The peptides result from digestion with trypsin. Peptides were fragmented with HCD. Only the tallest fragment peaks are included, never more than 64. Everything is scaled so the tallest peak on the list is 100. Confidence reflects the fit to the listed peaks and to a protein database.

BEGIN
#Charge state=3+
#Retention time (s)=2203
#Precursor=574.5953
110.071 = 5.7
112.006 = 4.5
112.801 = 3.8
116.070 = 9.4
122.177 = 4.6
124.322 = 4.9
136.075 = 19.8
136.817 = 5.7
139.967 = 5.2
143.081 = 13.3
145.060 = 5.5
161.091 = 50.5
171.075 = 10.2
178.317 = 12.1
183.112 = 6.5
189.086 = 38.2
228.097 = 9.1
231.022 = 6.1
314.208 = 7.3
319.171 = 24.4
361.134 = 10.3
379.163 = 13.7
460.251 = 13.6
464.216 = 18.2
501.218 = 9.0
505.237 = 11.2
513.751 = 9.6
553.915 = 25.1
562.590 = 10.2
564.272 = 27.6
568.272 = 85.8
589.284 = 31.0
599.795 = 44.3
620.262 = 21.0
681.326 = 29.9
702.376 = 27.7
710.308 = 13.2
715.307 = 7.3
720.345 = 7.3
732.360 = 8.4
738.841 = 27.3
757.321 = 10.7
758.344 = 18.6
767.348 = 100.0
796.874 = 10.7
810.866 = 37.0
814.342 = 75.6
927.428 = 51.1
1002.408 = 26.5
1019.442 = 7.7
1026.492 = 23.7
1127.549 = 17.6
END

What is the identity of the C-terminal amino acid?
Arginine, R.

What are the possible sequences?
TSGN[Deamidated]YATVIGHDADSGR
Est. probability: 0.99

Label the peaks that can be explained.
ion	m/z
y3	319.171
y5	505.237
y6	620.262
y7	757.321
y7^2	379.163
y8	814.342
y9	927.428
y9^2	464.216
y10	1026.492
y10^2	513.751
y11	1127.549
y11^2	564.272
y12^2	599.795
y13^2	681.326
y14^2	738.841
y15^2	767.348
y16^2	810.866
b2	189.086
b4	361.134
y15-H2O^2	758.344
b2-H2O	171.075
b3-H2O	228.097
a2	161.091
internal SG	145.060
internal TVI	314.208
Imm-H	110.071
Imm-Y	136.075

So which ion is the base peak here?
m/z 767.348 is y15^2: the last 15 residues (GNYATVIGHDADSGR), charge 2+.